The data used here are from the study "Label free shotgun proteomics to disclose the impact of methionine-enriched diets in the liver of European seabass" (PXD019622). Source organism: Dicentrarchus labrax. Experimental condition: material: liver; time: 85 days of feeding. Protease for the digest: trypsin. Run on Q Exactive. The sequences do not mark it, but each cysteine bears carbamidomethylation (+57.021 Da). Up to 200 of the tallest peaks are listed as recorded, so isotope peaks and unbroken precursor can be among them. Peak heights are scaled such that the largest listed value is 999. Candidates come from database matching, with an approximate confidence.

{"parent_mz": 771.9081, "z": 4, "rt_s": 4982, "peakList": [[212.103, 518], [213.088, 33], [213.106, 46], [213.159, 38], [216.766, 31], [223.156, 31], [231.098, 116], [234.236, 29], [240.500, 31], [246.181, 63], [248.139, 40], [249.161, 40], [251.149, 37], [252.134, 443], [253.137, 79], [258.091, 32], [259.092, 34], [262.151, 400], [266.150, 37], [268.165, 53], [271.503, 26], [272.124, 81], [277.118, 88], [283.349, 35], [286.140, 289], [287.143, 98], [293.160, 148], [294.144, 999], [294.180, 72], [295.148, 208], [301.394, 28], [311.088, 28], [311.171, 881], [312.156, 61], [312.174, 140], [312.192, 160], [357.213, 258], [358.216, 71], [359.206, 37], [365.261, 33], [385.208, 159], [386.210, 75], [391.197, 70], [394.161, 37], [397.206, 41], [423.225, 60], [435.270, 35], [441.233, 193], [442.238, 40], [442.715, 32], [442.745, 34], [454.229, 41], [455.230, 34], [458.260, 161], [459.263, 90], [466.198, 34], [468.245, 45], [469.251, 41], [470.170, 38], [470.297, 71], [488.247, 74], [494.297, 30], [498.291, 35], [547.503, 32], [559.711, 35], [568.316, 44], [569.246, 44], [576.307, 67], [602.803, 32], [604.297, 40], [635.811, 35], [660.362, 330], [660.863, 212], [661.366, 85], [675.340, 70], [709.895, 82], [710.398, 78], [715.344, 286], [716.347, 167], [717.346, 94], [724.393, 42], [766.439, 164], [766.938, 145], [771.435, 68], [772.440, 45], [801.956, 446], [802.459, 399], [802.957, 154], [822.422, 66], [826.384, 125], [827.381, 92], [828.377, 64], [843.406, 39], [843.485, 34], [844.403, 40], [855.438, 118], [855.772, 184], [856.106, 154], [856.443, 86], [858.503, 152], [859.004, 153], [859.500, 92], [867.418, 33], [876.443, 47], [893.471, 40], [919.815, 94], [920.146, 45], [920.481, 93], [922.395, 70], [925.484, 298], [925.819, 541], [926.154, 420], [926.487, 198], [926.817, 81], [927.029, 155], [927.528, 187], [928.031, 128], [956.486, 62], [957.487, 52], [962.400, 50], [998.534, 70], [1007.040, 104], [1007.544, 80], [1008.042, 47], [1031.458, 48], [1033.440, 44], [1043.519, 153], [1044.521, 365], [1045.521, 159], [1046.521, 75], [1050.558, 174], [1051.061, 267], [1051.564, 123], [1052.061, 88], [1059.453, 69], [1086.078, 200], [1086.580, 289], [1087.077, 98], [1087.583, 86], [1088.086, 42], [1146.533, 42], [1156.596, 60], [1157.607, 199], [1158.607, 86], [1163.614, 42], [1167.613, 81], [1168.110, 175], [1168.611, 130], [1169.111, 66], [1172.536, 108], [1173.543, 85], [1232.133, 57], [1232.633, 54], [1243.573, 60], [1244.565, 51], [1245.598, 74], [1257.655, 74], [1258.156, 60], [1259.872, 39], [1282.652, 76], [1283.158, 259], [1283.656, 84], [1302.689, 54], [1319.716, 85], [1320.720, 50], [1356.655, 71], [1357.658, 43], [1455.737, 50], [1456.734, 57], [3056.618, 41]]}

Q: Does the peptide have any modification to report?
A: The answer is no.

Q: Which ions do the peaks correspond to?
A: 294.144: b(3)-17, 311.171: b(3), 925.819: y(25)(3+) 13C, 212.103: b(2), 801.956: y(15)(2+), 926.154: y(25)(3+) 13C2, 262.151: y(2), 802.459: y(15)(2+) 13C, 660.362: y(12)(2+), 925.484: y(25)(3+), 1086.580: y(20)(2+) 13C, 1051.061: y(19)(2+) 13C, 660.863: y(12)(2+) 13C, 295.148: b(3)-17 13C, 1086.078: y(20)(2+), 926.487: y(25)(3+) 13C3, 441.233: int. PITE, 927.528: y(17)(2+) 13C, 855.772: y(23)(3+) 13C, 1168.110: y(21)(2+) 13C, 1050.558: y(19)(2+), 766.439: y(14)(2+), 312.192: int. PIT, 927.029: y(17)(2+), 856.106: y(23)(3+) 13C2, 802.957: y(15)(2+) 13C2, 859.004: y(16)(2+) 13C, 858.503: y(16)(2+), 293.160: b(3)-18, 766.938: y(14)(2+) 13C, 312.174: b(3) 13C, 1168.611: y(21)(2+) 13C2, 928.031: y(17)(2+) 13C2, 1051.564: y(19)(2+) 13C2, 855.438: y(23)(3+), 231.098: int. TE, 1007.040: y(18)(2+), 1087.077: y(20)(2+) 13C2, 859.500: y(16)(2+) 13C2, 1052.061: y(19)(2+) 13C3, 1087.583: y(20)(2+) 13C3, 856.443: y(23)(3+) 13C3, 661.366: y(12)(2+) 13C2, 1319.716: y(12), 709.895: y(13)(2+), 1167.613: y(21)(2+), 1007.544: y(18)(2+) 13C, 710.398: y(13)(2+) 13C, 1282.652: y(23)(2+), 488.247: y(4), 294.180: int. PVP, 998.534: y(18)-17(2+), 391.197: y(3), 1169.111: y(21)(2+) 13C3, 1232.133: y(22)(2+), 1302.689: y(12)-17, 1232.633: y(22)(2+) 13C, 268.165: int. VPA, 1455.737: b(27)(2+), 1320.720: y(12) 13C, 1008.042: y(18)(2+) 13C2, 213.106: b(2) 13C, 724.393: y(20)(3+), 604.297: int. PITEY, 442.238: int. PITE 13C, 213.159: int. LV, 251.149: int. HL, 394.161: int. TEY, 435.270: int. HLAL, 213.088: int. TE-18, 223.156: int. HL-28

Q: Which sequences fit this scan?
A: NPVPITEYASCHLALVPAHAVVTRPESR
Match probability: 99%

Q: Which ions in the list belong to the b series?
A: b2, b3 and b27.